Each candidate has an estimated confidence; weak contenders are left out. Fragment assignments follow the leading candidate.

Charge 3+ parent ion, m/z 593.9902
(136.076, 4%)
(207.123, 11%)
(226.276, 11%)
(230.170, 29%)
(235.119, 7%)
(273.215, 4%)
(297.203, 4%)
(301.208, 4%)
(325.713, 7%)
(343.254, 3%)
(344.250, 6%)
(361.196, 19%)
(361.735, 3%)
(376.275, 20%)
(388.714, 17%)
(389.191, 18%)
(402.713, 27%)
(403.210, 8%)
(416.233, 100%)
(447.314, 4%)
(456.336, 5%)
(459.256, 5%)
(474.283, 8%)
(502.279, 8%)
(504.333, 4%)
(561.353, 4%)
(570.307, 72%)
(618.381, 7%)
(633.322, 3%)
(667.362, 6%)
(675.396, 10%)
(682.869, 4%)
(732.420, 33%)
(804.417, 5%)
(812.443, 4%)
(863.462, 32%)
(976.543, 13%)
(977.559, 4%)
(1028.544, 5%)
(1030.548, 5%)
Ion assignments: [(376.275, "y1"), (447.314, "y2"), (504.333, "y3"), (561.353, "y4"), (618.381, "y5"), (675.396, "y6"), (732.420, "y7"), (863.462, "y8"), (976.543, "y9"), (682.869, "y13(2+)"), (301.208, "b1"), (416.233, "b2"), (570.307, "b4"), (667.362, "b5"), (804.417, "b6"), (402.713, "b6(2+)"), (459.256, "b7(2+)"), (273.215, "a1"), (207.123, "internal PH-28"), (235.119, "internal PH"), (389.191, "internal PGPH"), (502.279, "internal PGPHL"), (633.322, "internal PGPHLM"), (230.170, "cleaved tag")]
Leading candidate: (+229.16)-ADPGPHLMGGGGGAK(+229.16), secure, 99%
Calculated mass: 1778.9503 Da | Share of listed intensity explained: 79% | Backbone bonds with an ion: 13 of 14 | Organism: Homo sapiens | Measured neutral mass: 1778.949 Da

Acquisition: Species: Homo sapiens. Conditions of this sample: strain: SaOS-2; material: osteosarcoma cells; tmt mix: MST4 overexpression and empty vector control, three replicates each. The protein sample was treated with trypsin for digestion. Instrument: Orbitrap Fusion (fragmentation by HCD).